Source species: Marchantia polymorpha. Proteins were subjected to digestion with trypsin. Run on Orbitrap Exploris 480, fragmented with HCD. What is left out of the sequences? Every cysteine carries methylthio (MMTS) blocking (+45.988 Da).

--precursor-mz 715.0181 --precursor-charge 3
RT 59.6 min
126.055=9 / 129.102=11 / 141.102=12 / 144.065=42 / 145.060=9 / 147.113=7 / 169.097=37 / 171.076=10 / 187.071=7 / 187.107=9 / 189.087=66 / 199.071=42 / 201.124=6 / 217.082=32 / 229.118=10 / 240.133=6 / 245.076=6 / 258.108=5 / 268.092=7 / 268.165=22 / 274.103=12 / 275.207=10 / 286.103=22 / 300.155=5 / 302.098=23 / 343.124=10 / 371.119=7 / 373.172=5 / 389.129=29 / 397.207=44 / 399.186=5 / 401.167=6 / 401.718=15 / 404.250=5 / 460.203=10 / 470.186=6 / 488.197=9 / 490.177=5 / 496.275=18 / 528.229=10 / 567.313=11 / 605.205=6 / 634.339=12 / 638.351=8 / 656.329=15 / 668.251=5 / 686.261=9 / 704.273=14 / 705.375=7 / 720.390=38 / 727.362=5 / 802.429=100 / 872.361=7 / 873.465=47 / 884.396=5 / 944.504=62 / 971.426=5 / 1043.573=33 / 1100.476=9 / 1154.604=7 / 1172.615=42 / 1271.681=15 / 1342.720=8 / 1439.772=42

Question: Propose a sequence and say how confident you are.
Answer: DTSGEDVPAVEVAAPATEEKK
Probability: 99%

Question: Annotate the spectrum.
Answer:
y1-H2O 129.102
internal-PA-CO 141.102
internal-SG 145.060
y1 147.113
internal-PA 169.097
internal-GE 187.071
a2 189.087
b2-H2O 199.071
internal-VE-CO 201.124
b2 217.082
internal-VE 229.118
internal-AAP 240.133
internal-ED 245.076
internal-VPA 268.165
internal-SGE 274.103
y2 275.207
b3-H2O 286.103
internal-AVE 300.155
internal-GED 302.098
b4-H2O 343.124
internal-SGED 389.129
internal-PAVE 397.207
internal-PATE 399.186
internal-GEDV 401.167
y7 2+ 401.718
y3 404.250
b5 490.177
internal-PAVEV 496.275
internal-PATEE 528.229
internal-PAVEVA 567.313
b6 605.205
y5 634.339
b7-H2O 686.261
b7 704.273
y6 705.375
y14 2+ 720.390
y7 802.429
b9 872.361
y8 873.465
y9 944.504
b10 971.426
y10 1043.573
b11 1100.476
y11-H2O 1154.604
y11 1172.615
y12 1271.681
y13 1342.720
y14 1439.772

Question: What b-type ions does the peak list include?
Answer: b2, b5, b6, b7, b9, b10 and b11.